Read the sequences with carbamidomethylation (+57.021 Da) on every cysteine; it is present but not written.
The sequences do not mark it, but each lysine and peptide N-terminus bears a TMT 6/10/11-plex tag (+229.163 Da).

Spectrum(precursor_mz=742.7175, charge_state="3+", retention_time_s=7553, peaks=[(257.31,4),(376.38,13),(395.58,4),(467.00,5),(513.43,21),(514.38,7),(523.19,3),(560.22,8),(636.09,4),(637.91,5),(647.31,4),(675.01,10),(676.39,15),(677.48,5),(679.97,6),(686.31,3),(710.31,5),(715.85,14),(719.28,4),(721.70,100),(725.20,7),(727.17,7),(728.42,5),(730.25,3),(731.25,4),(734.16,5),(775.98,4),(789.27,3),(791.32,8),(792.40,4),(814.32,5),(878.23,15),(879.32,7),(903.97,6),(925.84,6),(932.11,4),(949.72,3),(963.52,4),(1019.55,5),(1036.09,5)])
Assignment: VM[Oxidation]LMASPSMEDLYHK (50%); alternatively VMLM[Oxidation]ASPSMEDLYHK (45%)
Same sequence; the site is what is uncertain.
From protein: Cell division cycle and apoptosis regulator protein 1 (CCAR1, Q8IX12)
Explained peaks, taking the likeliest candidate:
y2^2+	257.31
y1	376.38
y2	513.43
y2 iso1	514.38
y9^2+	675.01
y3	676.39
y3 iso1	677.48
b12^2+	775.98
b5	791.32
b5 iso1	792.40
b6	878.23
b6 iso1	879.32
b14^2+	925.84
y14^2+	949.72

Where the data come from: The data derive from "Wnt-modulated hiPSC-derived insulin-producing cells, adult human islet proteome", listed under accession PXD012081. Organism of origin: Homo sapiens. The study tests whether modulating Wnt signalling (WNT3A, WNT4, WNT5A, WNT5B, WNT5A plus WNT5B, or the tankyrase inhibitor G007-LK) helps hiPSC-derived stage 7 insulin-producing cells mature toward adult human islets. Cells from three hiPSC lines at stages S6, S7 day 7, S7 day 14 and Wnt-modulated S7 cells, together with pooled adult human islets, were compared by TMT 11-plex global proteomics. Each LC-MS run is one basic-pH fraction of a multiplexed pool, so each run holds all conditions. Sample details: run type: fraction series; material: hiPSC-derived pancreatic endocrine cells and adult pancreatic islets (mixed in TMT pool); extract: basic pH reversed-phase peptide fraction. The protease here was trypsin. The fragmentation method was CID, and the measurements were made on Orbitrap Fusion. Fragment masses are of low resolution, good to about 0.5 m/z.